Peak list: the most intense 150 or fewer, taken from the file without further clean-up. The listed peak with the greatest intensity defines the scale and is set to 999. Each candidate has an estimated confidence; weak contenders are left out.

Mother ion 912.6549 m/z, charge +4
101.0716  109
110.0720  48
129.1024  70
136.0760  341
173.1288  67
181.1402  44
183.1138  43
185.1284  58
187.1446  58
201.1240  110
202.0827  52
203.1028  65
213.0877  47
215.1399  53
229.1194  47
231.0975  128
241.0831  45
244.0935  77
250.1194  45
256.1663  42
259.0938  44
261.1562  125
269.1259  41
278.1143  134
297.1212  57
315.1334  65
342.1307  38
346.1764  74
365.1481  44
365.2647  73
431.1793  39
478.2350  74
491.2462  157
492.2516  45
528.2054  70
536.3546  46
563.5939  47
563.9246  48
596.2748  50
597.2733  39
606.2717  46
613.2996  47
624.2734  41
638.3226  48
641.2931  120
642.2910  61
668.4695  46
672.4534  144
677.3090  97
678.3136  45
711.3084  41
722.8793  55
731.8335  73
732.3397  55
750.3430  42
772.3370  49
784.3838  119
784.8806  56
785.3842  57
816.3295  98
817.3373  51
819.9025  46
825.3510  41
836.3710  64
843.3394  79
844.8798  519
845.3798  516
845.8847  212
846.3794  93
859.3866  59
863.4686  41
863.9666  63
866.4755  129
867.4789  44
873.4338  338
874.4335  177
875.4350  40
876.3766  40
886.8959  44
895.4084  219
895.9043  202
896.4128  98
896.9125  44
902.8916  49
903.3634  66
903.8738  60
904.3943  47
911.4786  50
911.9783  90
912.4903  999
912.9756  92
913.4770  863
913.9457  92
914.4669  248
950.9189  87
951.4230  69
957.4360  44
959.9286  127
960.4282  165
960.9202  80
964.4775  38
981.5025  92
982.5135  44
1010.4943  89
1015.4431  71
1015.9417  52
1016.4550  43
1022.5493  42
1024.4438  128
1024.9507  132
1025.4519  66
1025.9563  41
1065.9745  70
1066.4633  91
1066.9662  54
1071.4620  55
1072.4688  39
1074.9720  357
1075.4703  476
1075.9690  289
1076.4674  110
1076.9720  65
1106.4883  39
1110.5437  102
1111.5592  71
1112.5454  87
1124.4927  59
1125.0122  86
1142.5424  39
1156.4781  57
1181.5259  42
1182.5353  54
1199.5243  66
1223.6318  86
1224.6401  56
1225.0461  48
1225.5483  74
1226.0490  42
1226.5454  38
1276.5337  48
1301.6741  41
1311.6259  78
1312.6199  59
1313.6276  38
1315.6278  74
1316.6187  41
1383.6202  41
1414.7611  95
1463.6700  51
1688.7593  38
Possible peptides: {"ISYNYSDLDQSNVTEETPEGEEHHPVADTENK": "99%"}
Modified residues: none
Chemical formula: C153H227N41O63
Precursor error: +2.3 ppm
Backbone bonds with an ion: 19 of 31
Protein match: SERPINE1 mRNA-binding protein 1 (SERBP1, Q8NC51)
Location: 242-273
Ion assignments:
- y_2, 261.16
- y_4, 491.25
- y_5, 606.27
- y_6, 677.31
- y_8, 873.43
- y_9, 1010.49
- y_13²⁺, 731.83
- y_15, 1688.76
- y_15²⁺, 844.88
- y_15³⁺, 563.59
- y_16²⁺, 895.41
- y_17²⁺, 959.93
- y_18²⁺, 1024.44
- y_19²⁺, 1074.97
- y_20²⁺, 1124.49
- y_21²⁺, 1181.53
- y_22²⁺, 1225.05
- b_2, 201.12
- b_4, 478.24
- b_5, 641.29
- b_9, 1071.46
- b_10, 1199.52
- y_1-H2O, 129.10
- y_15-NH3²⁺, 836.37
- y_16-NH3²⁺, 886.90
- y_17-H2O²⁺, 950.92
- y_18-H2O²⁺, 1015.44
- y_19-H2O²⁺, 1065.97
- y_19-NH3²⁺, 1066.46
- b_2-H2O, 183.11
- b_3-H2O, 346.18
- b_5-NH3, 624.27
- b_6-NH3, 711.31
- b_7-H2O, 825.35
- a_2, 173.13
- a_5, 613.30
- internal SN, 202.08
- internal TE-CO, 203.10
- internal TE-H2O, 213.09
- internal DL, 229.12
- internal TE, 231.10
- internal EE-H2O, 241.08
- internal DQ, 244.09
- internal YN-CO, 250.12
- internal EE, 259.09
- internal YN, 278.11
- internal SYN, 365.15
- internal SDLD, 431.18
- immonium Q, 101.07
- immonium H, 110.07
- immonium Y, 136.08
- y_4 isotope, 492.25
- y_15³⁺ isotope, 563.92
- b_5 isotope, 642.29
- y_6 isotope, 678.31
- y_13²⁺ isotope, 732.34
- y_15²⁺ isotope, 845.38
- y_15²⁺ 2nd isotope, 845.88
- y_15²⁺ 3rd isotope, 846.38
- y_8 isotope, 874.43
- y_8 2nd isotope, 875.44
- y_16²⁺ isotope, 895.90
- y_16²⁺ 2nd isotope, 896.41
- y_16²⁺ 3rd isotope, 896.91
- y_17-H2O²⁺ isotope, 951.42
- y_17²⁺ isotope, 960.43
- y_18-H2O²⁺ isotope, 1015.94
- y_18²⁺ isotope, 1024.95
- y_18²⁺ 2nd isotope, 1025.45
- y_18²⁺ 3rd isotope, 1025.96
- y_19-NH3²⁺ isotope, 1066.97
- b_9 isotope, 1072.47
- y_19²⁺ isotope, 1075.47
- y_19²⁺ 2nd isotope, 1075.97
- y_19²⁺ 3rd isotope, 1076.47
- y_22²⁺ isotope, 1225.55
- y_22²⁺ 2nd isotope, 1226.05
- y_22²⁺ 3rd isotope, 1226.55

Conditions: The sample analysed here came from Homo sapiens. Recorded for this sample: material: cultured cells; method: SILAC triplex (light, medium, heavy), Q Exactive HCD DDA; mixed cell types: embryonic stem cells, embryonic stem cell-derived MSC, bone marrow-derived MSC; extract: chromatin-bound protein fraction; fraction: 1. Fragmentation mode: HCD.